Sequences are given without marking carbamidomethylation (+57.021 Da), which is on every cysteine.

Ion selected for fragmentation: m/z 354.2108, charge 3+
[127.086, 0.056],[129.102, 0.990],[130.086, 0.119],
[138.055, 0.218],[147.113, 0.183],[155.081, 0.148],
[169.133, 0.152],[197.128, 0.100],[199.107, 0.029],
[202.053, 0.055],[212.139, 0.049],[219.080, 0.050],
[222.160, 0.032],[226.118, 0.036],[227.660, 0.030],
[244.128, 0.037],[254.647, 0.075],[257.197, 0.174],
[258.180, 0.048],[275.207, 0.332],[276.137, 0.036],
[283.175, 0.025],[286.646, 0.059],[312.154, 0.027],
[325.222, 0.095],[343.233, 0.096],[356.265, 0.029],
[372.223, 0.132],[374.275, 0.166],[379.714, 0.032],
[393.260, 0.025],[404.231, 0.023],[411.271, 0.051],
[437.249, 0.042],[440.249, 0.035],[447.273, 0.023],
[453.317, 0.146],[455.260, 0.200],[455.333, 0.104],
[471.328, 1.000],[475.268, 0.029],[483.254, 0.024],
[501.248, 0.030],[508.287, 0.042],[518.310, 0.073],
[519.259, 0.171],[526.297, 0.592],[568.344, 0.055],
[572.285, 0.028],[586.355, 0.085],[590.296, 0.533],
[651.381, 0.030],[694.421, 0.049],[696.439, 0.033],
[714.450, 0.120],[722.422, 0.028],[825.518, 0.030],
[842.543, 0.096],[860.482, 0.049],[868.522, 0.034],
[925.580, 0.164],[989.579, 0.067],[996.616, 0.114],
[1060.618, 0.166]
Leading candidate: AM(ox)KKDPVKK
Reliability: firm
Theoretical neutral mass: 1059.6111 Da | Bonds covered: 8 of 8 | Organism: Homo sapiens | Measured neutral mass: 1059.611 Da
Matched peaks:
129.102: y1-18
130.086: y1-17
147.113: y1
155.081: b2-64
219.080: b2
257.197: y2-18
258.180: y2-17
275.207: y2
283.175: b3-64
286.646: b5-18^2
312.154: int. DPV
325.222: int. PVK
356.265: y3-18
372.223: int. KKD
374.275: y3
404.231: int. M(ox)KK
411.271: b4-64
440.249: int. KDPV
447.273: a4
453.317: y4-18
471.328: y4
475.268: b4
519.259: int. M(ox)KKD
526.297: b5-64
568.344: y5-18
572.285: b5-18
586.355: y5
590.296: b5
696.439: y6-18
714.450: y6
722.422: b7-64
825.518: y7-17
842.543: y7
925.580: y8-64
989.579: y8
1060.618: p

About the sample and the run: Source organism: Homo sapiens. Recorded for this sample: strain: Jurkat; material: cells; health: T-cell acute lymphoblastic leukemia; treatment: lysis with Triton X-100; dose: 0.113% (w/v); detergent concentration: high relative to critical micelle concentration; extract: HLA class I immunoprecipitation (W6/32); fraction: pooled odd fractions. The samples were not digested with a protease. The peptides were measured on Orbitrap Fusion Lumos.